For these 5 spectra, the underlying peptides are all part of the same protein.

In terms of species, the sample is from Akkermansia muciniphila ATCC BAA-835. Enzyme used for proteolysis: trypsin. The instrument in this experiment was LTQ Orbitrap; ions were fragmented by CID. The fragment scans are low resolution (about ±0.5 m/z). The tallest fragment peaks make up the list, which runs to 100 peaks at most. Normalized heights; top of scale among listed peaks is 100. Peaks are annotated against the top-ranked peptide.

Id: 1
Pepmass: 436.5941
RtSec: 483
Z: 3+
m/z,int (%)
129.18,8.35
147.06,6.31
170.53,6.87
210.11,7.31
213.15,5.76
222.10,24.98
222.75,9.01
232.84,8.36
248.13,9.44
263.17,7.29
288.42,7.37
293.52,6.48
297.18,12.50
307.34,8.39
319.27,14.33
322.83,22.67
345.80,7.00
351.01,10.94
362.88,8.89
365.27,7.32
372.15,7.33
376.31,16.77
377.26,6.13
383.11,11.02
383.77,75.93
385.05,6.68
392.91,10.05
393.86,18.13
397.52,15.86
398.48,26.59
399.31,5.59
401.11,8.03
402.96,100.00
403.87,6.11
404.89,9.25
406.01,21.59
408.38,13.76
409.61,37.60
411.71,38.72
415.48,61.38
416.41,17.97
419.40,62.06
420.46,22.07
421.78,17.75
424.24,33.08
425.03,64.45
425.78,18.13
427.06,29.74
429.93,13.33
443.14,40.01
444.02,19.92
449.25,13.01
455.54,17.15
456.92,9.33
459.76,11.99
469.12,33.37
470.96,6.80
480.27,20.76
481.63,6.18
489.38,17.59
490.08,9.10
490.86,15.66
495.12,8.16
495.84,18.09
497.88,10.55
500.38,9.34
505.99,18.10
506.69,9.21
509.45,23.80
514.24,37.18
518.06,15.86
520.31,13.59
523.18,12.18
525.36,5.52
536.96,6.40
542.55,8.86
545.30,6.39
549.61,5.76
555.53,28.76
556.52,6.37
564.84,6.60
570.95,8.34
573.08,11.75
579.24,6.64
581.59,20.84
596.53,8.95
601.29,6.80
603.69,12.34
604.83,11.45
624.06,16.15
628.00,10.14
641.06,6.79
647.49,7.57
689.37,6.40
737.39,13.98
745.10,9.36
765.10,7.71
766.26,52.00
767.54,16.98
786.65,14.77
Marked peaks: 147.06 (y1); 443.14 (y4); 307.34 (y6²⁺); 555.53 (y11²⁺); 603.69 (y12²⁺); 402.96 (y12³⁺); 469.12 (b5); 766.26 (b8); 383.77 (b8²⁺); 481.63 (b10²⁺); 424.24 (b9-H2O²⁺)
Candidate sequences: {"TPAKAPEAVPAKK": "99%"}

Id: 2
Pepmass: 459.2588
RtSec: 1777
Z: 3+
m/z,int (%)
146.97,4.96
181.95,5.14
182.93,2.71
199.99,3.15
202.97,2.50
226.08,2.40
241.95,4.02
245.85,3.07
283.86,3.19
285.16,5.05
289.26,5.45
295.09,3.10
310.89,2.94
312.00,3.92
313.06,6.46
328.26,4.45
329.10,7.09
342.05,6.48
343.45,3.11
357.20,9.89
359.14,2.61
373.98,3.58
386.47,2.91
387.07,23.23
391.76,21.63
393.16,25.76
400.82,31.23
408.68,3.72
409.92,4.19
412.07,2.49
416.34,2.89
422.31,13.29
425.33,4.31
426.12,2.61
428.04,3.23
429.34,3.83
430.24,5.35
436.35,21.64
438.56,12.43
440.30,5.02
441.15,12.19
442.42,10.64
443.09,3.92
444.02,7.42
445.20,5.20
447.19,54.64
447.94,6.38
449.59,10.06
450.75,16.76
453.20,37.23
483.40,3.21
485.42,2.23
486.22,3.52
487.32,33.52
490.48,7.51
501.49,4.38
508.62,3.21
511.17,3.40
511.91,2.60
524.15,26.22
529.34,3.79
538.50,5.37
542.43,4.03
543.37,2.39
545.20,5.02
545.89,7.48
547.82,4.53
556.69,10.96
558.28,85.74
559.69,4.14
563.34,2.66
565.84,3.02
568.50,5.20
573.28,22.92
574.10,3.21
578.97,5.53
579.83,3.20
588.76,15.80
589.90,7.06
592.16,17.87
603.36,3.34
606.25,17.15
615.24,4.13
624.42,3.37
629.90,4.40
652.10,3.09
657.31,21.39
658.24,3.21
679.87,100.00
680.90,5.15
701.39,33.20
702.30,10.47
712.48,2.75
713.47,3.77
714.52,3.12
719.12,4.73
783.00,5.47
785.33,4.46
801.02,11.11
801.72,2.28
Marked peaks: 146.97 (y1); 359.14 (y3); 430.24 (y4); 487.32 (y5); 558.28 (y6); 657.31 (y7); 450.75 (y9²⁺); 524.15 (y10²⁺); 588.76 (y11²⁺); 199.99 (b2); 573.28 (b5-H2O); 400.82 (b7-H2O²⁺); 436.35 (b8-H2O²⁺); 556.69 (b11-H2O²⁺); 606.25 (b12-H2O²⁺); 393.16 (y8²⁺ or y11³⁺); 453.20 (p-H2O³⁺); 574.10 (b5-H2O M+1); 658.24 (y7 M+1)
Candidate sequences: {"QAEFDKVAGALVK": "99%"}

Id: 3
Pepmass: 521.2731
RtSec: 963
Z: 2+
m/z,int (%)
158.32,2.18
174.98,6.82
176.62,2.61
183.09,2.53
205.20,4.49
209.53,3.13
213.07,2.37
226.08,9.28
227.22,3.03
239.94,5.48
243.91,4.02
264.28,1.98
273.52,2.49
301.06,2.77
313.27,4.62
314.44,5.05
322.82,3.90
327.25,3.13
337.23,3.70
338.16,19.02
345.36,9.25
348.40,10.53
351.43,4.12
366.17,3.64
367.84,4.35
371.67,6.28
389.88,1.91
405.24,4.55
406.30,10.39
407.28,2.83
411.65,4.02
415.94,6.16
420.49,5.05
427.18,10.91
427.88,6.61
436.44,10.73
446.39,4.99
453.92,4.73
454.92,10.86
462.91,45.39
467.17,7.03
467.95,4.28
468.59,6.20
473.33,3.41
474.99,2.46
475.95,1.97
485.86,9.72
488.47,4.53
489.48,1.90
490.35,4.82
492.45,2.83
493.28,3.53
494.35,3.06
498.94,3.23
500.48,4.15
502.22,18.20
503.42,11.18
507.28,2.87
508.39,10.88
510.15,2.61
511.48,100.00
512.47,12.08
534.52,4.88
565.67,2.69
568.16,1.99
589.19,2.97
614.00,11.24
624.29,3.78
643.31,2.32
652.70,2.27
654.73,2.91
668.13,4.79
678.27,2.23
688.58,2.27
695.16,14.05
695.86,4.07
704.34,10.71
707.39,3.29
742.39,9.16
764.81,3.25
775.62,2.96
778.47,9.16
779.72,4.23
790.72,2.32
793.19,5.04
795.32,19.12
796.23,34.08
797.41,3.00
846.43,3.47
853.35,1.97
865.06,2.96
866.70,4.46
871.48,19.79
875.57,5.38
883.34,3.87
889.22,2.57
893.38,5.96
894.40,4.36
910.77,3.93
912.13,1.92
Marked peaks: 338.16 (y2); 467.17 (y3); 742.39 (y5); 871.48 (y6); 436.44 (y6²⁺); 485.86 (y7²⁺); 704.34 (b6); 853.35 (y6-H2O); 427.18 (y6-H2O²⁺)
Candidate sequences: {"AVEKFEYR": "99%"}

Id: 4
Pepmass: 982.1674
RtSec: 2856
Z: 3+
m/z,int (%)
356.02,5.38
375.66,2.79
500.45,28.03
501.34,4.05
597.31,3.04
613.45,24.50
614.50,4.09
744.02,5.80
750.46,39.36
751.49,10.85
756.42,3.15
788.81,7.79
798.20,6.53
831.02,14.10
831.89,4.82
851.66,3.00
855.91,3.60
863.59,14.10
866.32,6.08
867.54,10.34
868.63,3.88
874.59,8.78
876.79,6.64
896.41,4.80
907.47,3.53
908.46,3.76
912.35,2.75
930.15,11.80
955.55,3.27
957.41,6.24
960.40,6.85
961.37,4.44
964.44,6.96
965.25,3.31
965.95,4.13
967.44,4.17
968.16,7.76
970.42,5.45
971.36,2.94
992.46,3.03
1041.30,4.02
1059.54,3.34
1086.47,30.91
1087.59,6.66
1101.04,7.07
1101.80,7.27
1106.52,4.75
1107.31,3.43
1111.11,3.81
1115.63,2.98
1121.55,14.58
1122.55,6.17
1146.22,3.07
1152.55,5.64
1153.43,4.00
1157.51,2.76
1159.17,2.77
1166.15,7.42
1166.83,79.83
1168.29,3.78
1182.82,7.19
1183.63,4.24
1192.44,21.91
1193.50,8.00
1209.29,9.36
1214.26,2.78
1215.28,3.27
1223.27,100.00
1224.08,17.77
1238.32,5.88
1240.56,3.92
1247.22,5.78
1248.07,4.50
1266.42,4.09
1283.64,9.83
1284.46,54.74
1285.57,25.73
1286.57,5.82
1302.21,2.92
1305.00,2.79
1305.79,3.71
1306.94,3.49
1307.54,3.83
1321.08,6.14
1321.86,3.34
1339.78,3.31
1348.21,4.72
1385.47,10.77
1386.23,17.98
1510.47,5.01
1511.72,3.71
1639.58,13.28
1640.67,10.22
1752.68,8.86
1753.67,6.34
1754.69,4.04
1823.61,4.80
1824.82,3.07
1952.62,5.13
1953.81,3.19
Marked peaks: 500.45 (y4); 613.45 (y5); 750.46 (y6); 863.59 (y7); 992.46 (y8); 1121.55 (y9); 1192.44 (y10); 1305.79 (y11); 831.02 (y14²⁺); 930.15 (y16²⁺); 1101.04 (y19²⁺); 1182.82 (y20²⁺); 1247.22 (y21²⁺); 874.59 (y22³⁺); 957.41 (b8); 1086.47 (b9); 1284.46 (b11); 1639.58 (b14); 1752.68 (b15); 1166.83 (b20²⁺); 1223.27 (b21²⁺); 1321.08 (b23²⁺); 1385.47 (b24²⁺); 501.34 (y4 M+1); 614.50 (y5 M+1); 751.49 (y6 M+1); 1087.59 (b9 M+1); 1122.55 (y9 M+1); 1193.50 (y10 M+1); 1285.57 (b11 M+1); 1306.94 (y11 M+1); 1640.67 (b14 M+1); 1753.67 (b15 M+1)
Candidate sequences: {"(-17.03)-QLVQEYGREPTPEEIAEEIHLPVER": "99%"}

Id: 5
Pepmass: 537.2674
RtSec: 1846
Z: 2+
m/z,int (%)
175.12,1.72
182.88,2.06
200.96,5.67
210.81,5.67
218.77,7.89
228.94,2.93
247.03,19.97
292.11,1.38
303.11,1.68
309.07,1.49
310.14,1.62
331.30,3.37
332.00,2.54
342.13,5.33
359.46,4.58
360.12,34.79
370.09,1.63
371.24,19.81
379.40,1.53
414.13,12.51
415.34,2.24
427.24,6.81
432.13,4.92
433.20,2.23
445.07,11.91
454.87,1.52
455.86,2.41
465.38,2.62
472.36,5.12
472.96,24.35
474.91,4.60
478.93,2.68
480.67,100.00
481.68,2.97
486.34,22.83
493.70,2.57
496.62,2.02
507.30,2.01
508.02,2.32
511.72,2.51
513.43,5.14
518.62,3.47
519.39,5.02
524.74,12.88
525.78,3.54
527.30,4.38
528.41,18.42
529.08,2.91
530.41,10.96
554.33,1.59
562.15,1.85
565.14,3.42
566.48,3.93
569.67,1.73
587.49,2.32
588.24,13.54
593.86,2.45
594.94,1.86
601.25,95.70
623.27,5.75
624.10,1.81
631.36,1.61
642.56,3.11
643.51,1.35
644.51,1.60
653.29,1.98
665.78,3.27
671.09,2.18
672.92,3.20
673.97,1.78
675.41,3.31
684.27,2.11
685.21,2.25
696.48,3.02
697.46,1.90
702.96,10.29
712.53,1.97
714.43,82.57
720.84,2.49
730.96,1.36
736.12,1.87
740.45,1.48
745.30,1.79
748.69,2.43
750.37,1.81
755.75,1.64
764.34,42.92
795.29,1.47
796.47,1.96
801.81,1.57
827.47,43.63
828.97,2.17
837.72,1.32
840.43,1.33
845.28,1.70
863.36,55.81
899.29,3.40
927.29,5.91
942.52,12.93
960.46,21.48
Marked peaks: 371.24 (y3); 486.34 (y4); 601.25 (y5); 714.43 (y6); 827.47 (y7); 414.13 (y7²⁺); 942.52 (y8); 247.03 (b2); 360.12 (b3); 588.24 (b5); 342.13 (b3-H2O); 685.21 (b6-H2O); 528.41 (p-H2O²⁺)
Candidate sequences: {"MDILDDPVR": "99%"}

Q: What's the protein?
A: RNA polymerase sigma factor SigA (sigA, B2UM02).

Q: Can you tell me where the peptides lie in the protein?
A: TPAKAPEAVPAKK (92-104), MDILDDPVR (237-245), QAEFDKVAGALVK (358-370), AVEKFEYR (487-494), QLVQEYGREPTPEEIAEEIHLPVER (541-565).

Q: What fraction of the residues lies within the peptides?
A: The coverage comes to 68 of 688 residues, or 10%.